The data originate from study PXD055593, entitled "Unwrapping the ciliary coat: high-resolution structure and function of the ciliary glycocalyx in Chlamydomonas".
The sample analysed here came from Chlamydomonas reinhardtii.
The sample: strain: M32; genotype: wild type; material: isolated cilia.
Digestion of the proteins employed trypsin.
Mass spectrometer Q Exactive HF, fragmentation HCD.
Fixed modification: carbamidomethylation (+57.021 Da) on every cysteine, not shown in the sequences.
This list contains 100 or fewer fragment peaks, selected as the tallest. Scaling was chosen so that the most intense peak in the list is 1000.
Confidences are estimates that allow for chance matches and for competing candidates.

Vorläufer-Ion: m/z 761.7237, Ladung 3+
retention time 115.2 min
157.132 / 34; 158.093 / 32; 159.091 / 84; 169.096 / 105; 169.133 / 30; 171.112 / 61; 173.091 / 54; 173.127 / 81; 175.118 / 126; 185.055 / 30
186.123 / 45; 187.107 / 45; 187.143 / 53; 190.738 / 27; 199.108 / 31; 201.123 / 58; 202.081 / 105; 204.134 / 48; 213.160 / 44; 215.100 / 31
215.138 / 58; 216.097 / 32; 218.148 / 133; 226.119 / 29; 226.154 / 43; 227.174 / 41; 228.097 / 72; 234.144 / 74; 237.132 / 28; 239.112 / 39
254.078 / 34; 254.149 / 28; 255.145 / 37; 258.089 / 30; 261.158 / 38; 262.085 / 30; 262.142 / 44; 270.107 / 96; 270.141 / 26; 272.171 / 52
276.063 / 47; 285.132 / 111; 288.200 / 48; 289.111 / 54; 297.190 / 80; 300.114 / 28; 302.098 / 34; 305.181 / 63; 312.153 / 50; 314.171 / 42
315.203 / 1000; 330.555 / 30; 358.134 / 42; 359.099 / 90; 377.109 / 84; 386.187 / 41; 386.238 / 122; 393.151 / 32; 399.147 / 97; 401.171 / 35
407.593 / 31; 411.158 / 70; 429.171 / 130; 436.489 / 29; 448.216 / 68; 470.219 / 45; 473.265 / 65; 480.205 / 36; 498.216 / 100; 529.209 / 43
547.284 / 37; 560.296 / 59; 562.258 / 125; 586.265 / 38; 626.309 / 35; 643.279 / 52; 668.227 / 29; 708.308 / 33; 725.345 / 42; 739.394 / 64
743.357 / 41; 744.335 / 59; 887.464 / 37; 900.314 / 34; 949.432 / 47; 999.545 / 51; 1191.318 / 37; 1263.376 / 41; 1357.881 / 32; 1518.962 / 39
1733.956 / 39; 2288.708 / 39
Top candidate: KPGDEVIFLPTHTTANPCTGK (90%)
Modifications: only the fixed ones | Calculated mass: 2282.1365 Da | Precursor error: +5.6 ppm | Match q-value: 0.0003 | Neutral mass: 2282.149 Da | Cleavage: one end was not made by the enzyme
Peak annotations: 186.123 is y(2)-H2O; 187.107 is y(2)-NH3; 204.134 is y(2); 226.154 is b(2); 305.181 is y(3); 562.258 is y(5); 626.309 is b(6); 739.394 is b(7); 949.432 is y(9); 999.545 is b(9)